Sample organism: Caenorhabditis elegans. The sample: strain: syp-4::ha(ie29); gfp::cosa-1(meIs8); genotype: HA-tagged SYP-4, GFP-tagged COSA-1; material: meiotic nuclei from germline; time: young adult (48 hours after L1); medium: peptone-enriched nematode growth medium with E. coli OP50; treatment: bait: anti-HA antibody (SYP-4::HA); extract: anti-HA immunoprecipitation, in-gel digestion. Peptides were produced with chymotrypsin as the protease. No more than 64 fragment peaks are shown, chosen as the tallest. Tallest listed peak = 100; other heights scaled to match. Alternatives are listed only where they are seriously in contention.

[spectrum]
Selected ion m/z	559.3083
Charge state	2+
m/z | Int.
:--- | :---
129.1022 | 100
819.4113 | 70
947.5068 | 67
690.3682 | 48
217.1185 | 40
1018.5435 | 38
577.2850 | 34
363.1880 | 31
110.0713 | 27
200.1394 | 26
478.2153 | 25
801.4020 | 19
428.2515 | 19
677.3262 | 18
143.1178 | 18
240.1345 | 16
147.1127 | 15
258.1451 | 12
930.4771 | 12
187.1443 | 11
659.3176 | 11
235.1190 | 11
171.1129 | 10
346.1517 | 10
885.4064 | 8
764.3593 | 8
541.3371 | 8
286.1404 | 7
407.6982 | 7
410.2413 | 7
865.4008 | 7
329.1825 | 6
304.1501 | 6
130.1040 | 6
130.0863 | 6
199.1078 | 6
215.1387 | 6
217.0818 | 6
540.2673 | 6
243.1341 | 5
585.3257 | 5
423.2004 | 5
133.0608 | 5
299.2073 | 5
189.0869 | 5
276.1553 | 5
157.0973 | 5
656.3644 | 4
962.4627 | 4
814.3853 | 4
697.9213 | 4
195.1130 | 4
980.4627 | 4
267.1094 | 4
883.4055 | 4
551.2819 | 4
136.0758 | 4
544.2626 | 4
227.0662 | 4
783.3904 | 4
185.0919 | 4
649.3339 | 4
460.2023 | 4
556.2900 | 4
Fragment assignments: y(1) 147.1127, y(2) 276.1553, y(3) 363.1880, y(4) 478.2153, y(5) 577.2850, y(6) 690.3682, y(7) 819.4113, y(8) 947.5068, y(9) 1018.5435, b(2) 171.1129, b(3) 299.2073, b(4) 428.2515, b(5) 541.3371, y(1)-H2O 129.1022, y(1)-NH3 130.0863, y(2)-H2O 258.1451, y(4)-H2O 460.2023, y(7)-H2O 801.4020, y(8)-NH3 930.4771, b(4)-H2O 410.2413, a(2) 143.1178, SE-CO internal 189.0869, AK internal 200.1394, EI-CO internal 215.1387, SE internal 217.0818, EI internal 243.1341, AKE internal 329.1825, y(1)-H2O iso1 130.1040
Leading candidate: VAKEIVDSEK
Match probability: 99%
Not ruled out: nothing close
Mods: none | Formula: C48H84N12O18 | Error: -0.5 ppm | Backbone bonds with an ion: 9 of 9 | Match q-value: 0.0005 | Source protein: Pre-rRNA-processing protein pro-1 (pro-1, Q22006) | Residues: 520-529 | Observed mass: 1116.602 Da | Stretches of unproven order: none